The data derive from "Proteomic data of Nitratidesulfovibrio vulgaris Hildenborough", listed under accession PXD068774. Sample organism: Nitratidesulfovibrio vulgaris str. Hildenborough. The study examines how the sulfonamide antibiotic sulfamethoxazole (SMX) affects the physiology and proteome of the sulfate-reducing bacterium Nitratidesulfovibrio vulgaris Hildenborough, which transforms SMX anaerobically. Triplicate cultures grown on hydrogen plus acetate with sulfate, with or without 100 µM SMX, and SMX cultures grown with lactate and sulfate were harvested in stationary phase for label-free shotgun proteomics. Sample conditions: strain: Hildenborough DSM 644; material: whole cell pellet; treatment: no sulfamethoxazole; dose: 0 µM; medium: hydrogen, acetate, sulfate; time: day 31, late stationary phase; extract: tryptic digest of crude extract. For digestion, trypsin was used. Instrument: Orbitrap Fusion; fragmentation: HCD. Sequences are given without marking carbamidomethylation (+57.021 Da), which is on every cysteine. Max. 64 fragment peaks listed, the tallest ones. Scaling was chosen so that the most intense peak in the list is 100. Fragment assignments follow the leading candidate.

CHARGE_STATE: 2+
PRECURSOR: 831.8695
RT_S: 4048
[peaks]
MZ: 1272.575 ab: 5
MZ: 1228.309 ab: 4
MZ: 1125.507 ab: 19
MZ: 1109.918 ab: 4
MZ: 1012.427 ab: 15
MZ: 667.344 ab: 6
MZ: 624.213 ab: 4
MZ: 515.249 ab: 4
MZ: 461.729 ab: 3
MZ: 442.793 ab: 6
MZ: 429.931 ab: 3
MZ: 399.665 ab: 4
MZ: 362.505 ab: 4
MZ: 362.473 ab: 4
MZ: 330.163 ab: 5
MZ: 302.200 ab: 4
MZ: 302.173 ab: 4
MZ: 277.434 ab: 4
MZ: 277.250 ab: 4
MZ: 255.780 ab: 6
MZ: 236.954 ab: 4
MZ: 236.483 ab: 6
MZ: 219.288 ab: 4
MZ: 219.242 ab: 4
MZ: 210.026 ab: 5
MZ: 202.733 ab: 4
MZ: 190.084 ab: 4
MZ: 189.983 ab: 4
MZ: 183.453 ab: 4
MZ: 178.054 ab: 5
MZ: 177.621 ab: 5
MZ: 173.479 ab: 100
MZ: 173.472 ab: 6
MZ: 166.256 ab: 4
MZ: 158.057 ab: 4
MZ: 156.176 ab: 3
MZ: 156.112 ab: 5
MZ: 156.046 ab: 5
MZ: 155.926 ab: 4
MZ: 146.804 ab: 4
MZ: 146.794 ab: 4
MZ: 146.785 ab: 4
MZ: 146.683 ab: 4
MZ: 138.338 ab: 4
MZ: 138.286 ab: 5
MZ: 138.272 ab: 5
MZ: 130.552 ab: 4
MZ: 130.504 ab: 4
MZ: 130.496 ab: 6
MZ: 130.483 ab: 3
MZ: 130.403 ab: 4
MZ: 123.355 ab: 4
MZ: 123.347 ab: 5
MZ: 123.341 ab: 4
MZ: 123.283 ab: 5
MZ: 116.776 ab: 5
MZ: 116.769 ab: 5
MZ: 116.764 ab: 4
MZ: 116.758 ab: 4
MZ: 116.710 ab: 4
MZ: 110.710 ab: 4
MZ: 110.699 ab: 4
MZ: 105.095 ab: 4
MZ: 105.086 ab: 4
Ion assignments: y5 at 667.344, y8 +DDD at 1012.427, y9 +L at 1125.507, y10 +F at 1272.575
Peptide candidates:
#1 TGMTFLDDDYTVER, 90%
Modifications: none
Molecular formula: C71H107N17O27S
Monoisotopic mass: 1661.7243 Da
Precursor mass error: +0.1 ppm
Explained intensity: 11%
Cleavages seen: 4 of 13